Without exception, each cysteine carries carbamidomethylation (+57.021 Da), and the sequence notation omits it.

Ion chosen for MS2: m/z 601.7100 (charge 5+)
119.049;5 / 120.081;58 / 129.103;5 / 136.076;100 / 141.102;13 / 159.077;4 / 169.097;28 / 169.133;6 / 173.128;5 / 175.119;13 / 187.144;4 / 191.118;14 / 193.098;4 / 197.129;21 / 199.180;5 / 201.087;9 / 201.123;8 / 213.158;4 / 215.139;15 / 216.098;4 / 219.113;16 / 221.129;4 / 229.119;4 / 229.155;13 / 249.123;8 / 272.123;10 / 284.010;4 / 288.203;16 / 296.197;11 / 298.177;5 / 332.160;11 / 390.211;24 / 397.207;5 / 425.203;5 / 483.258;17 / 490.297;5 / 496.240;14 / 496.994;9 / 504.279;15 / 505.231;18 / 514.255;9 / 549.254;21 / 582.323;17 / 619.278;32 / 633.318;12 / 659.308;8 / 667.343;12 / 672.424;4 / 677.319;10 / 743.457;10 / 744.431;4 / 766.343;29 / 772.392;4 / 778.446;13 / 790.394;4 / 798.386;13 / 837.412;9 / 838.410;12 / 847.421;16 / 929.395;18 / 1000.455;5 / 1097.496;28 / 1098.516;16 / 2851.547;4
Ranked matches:
1. ETAEAYLGQPVKHAVITVPAYFNDSQR	probable
Formula: C135H206N36O42; Calculated monoisotopic mass: 3003.5090 Da; Bond coverage: 8 of 26; Protein match: Heat shock 70 kDa protein 6 (HSPA6, P17066); Organism: Homo sapiens; Neutral mass: 3003.514 Da; Residues the ladder does not order: E1-V18, S25-Q26
Labelled peaks: 136.076: imm(Y) | 120.081: imm(F) | 619.278: y5 | 766.343: y6 | 1097.496: y9 | 169.097: PA internal | 390.211: y3 | 549.254: y9++ | 197.129: PV internal | 505.231: y4 | 929.395: y7 | 215.139: IT internal | 175.119: y1 | 141.102: PA-CO internal | 332.160: PAY internal | 272.123: AEA internal | 201.087: AE internal | 201.123: TV internal | 169.133: PV-CO internal | 1000.455: y8 | 298.177: TVP internal | 173.128: TV-CO internal | 187.144: IT-CO internal | 216.098: SQ internal | 213.158: VI internal

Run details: The sample was taken from Homo sapiens. enzyme=trypsin. For these spectra the fragmentation method was HCD.